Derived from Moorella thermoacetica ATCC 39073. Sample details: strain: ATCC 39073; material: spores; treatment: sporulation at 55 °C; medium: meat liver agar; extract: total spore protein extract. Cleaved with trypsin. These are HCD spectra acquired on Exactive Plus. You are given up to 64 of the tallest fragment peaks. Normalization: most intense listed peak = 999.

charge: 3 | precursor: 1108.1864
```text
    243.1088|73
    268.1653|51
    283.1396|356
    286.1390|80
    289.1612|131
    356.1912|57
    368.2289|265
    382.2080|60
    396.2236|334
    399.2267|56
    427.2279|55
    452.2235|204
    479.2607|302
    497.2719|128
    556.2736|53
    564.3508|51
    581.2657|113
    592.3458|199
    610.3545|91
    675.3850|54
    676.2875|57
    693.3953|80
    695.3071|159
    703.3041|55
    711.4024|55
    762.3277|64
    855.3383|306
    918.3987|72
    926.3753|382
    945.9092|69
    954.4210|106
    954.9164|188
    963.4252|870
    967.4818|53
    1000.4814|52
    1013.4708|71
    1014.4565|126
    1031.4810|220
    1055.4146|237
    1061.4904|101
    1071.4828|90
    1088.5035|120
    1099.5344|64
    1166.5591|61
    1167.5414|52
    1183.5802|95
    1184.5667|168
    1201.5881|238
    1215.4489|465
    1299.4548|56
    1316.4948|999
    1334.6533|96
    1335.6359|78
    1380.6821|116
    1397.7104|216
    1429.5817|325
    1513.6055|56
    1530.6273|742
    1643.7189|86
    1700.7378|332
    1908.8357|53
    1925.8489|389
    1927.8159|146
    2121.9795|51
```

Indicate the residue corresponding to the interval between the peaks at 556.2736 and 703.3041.
Subtraction gives 147.0305, which matches the residue mass of methionine (M) with oxidation (147.0354).

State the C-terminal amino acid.
R, that is, arginine.

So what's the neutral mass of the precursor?
The m/z less the proton mass (1.00728), all multiplied by 3, is 3321.537 Da.

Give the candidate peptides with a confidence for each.
GANLAEM[Oxidation]TNIGLPVPQGITITC[Carbamidomethyl]EAC[Carbamidomethyl]NEYNR
Reliability: confident, 99%
Alternative assignments: none

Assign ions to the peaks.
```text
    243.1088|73 [b3]
    268.1653|51 [internal-GLP]
    283.1396|356 [internal-PQG]
    286.1390|80 [?]
    289.1612|131 [y2]
    356.1912|57 [b4]
    368.2289|265 [?]
    382.2080|60 [internal-VPQG]
    396.2236|334 [internal-PQGI]
    399.2267|56 [?]
    427.2279|55 [b5]
    452.2235|204 [y3]
    479.2607|302 [internal-PVPQG]
    497.2719|128 [internal-PQGIT]
    556.2736|53 [b6]
    564.3508|51 [?]
    581.2657|113 [y4]
    592.3458|199 [internal-PVPQGI]
    610.3545|91 [internal-PQGITI]
    675.3850|54 [?]
    676.2875|57 [?]
    693.3953|80 [?]
    695.3071|159 [y5]
    703.3041|55 [b7]
    711.4024|55 [?]
    762.3277|64 [?]
    855.3383|306 [y6]
    918.3987|72 [b9]
    926.3753|382 [y7]
    945.9092|69 [?]
    954.4210|106 [y16-H2O^2]
    954.9164|188 [y16-NH3^2]
    963.4252|870 [y16^2]
    967.4818|53 [b10-CH4SO]
    1000.4814|52 [?]
    1013.4708|71 [b10-H2O]
    1014.4565|126 [b10-NH3]
    1031.4810|220 [b10]
    1055.4146|237 [y8]
    1061.4904|101 [y18^2]
    1071.4828|90 [b11-NH3]
    1088.5035|120 [b11]
    1099.5344|64 [?]
    1166.5591|61 [?]
    1167.5414|52 [?]
    1183.5802|95 [b12-H2O]
    1184.5667|168 [b12-NH3]
    1201.5881|238 [b12]
    1215.4489|465 [y9]
    1299.4548|56 [y10-NH3]
    1316.4948|999 [y10]
    1334.6533|96 [?]
    1335.6359|78 [?]
    1380.6821|116 [b14-NH3]
    1397.7104|216 [b14]
    1429.5817|325 [y11]
    1513.6055|56 [y12-NH3]
    1530.6273|742 [y12]
    1643.7189|86 [y13]
    1700.7378|332 [y14]
    1908.8357|53 [y16-NH3]
    1925.8489|389 [y16]
    1927.8159|146 [?]
    2121.9795|51 [y18]
```

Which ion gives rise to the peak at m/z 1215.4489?
m/z 1215.4489 is due to y9, that is, the last 9 residues (CEACNEYNR), charge 1+.

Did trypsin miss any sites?
None.

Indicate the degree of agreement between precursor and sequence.
The calculated value is m/z 1108.1882, and the resulting error is -1.6 ppm.